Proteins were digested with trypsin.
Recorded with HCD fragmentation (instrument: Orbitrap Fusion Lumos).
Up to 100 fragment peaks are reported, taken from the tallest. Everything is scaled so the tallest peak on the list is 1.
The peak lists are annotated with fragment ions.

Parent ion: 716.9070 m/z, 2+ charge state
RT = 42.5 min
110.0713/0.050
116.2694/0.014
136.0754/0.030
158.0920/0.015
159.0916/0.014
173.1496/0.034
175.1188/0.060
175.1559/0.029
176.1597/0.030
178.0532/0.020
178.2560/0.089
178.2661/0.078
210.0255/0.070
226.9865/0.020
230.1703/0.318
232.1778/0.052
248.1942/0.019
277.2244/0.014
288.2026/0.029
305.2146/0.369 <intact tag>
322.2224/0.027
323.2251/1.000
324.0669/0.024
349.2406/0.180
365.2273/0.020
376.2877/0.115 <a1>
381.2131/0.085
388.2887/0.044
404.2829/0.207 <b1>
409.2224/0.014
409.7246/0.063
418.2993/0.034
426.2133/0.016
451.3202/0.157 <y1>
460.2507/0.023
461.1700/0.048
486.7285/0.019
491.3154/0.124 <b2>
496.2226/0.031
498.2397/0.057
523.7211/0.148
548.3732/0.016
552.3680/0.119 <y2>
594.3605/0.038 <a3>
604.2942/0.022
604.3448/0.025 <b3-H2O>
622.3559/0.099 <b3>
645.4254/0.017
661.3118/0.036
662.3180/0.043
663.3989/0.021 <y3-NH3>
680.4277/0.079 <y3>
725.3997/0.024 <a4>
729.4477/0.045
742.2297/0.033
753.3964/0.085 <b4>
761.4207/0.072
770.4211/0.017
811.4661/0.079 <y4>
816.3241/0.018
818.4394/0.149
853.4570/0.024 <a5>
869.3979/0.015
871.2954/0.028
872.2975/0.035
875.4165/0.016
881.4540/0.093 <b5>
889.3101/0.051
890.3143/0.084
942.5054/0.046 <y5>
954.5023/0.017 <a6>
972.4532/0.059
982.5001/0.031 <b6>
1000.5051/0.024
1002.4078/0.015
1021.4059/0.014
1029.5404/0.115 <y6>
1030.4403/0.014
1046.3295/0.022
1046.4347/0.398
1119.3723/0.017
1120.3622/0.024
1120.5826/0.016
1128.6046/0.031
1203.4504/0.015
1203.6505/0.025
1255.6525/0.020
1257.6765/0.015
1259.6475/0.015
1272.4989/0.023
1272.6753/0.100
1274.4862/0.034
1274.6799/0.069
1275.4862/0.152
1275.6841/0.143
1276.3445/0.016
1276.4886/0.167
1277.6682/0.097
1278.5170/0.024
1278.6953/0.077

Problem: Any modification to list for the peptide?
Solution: Yes, list a TMTpro tag on the N-terminus and a TMTpro tag on K7.

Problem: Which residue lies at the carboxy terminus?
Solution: Lysine, written K.

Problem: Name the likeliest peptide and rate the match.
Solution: [TMTpro]-VSMMQTK[TMTpro] 90%